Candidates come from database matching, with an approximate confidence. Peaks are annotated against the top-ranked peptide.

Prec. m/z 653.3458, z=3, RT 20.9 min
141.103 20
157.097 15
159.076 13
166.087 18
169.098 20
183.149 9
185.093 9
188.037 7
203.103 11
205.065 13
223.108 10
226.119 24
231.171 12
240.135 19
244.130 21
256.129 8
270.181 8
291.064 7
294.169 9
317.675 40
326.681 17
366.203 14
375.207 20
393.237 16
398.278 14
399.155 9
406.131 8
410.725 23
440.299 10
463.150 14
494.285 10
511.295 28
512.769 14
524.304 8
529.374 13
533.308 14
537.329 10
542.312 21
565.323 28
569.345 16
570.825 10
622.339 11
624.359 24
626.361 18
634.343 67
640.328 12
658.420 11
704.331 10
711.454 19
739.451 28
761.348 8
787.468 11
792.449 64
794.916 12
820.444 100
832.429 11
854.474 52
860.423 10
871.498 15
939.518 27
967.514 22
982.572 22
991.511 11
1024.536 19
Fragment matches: 231.171 is y(2), 529.374 is y(5), 658.420 is y(6), 787.468 is y(7), 991.511 is y(9), 294.169 is b(2), 393.237 is b(3), 494.285 is b(4), 565.323 is b(5), 326.681 is b(6)²⁺, 375.207 is b(7)²⁺, 820.444 is b(8), 410.725 is b(8)²⁺, 967.514 is b(9), 1024.536 is b(10), 512.769 is b(10)²⁺, 270.181 is y(3)-H2O, 634.343 is b(6)-H2O, 317.675 is b(6)-H2O²⁺, 366.203 is b(7)-H2O²⁺, 537.329 is a(5), 792.449 is a(8), 939.518 is a(9), 256.129 is internal ASP, 398.278 is internal KIGV, 406.131 is internal M[+15.9949]EE, 463.150 is internal GM[+15.9949]EE
Proposed peptide: RHVTASPAFGM[+15.9949]EEKIGVL 99%
Modifications: oxidation on M11 | Precursor mass error: +3.3 ppm | Matched intensity: 51% | Backbone bonds with an ion: 13 of 17 | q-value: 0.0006 | Species: Nitrospira moscoviensis | Measured neutral mass: 1957.016 Da

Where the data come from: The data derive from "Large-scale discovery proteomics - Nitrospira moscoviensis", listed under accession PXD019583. Taxon: Nitrospira moscoviensis. Conditions of this sample: strain: M-1; genome: NZ_CP011801.1; material: cells; medium: NOB mineral salts medium with nitrite; setting: membrane bioreactor, steady state; extract: membrane protein fraction (DDM solubilised). Cleavage enzyme: chymotrypsin. The mass spectrometer was Q Exactive.